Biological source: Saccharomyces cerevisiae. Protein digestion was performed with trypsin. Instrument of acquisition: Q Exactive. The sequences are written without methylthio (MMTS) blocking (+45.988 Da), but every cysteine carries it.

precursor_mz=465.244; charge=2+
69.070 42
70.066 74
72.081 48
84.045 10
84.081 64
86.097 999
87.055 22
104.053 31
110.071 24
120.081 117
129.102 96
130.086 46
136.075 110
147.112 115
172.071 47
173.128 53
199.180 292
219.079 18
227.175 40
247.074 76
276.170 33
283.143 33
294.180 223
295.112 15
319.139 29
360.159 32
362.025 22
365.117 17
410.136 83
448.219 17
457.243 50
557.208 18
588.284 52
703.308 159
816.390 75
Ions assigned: 147.11: y1, 294.18: y2, 457.24: y3, 588.28: y4, 703.31: y5, 816.39: y6, 227.18: b2, 129.10: y1-H2O, 130.09: y1-NH3, 276.17: y2-H2O, 199.18: a2, 219.08: int DM-CO, 247.07: int DM, 295.11: int MY, 360.16: int IDM, 410.14: int DMY, 557.21: int DMYF, 84.08: imm(K-NH3), 86.10: imm(L/I), 104.05: imm(M), 120.08: imm(F), 136.08: imm(Y)
First choice: IIDMYFK (0.99)
Chemical formula: C45H68N8O11S
Backbone bonds with an ion: 6 of 6
Protein match: Probable transporter AQR1 (AQR1, P53943)
Position in protein: 399-405
Taxon: Saccharomyces cerevisiae
Precursor neutral mass: 928.473 Da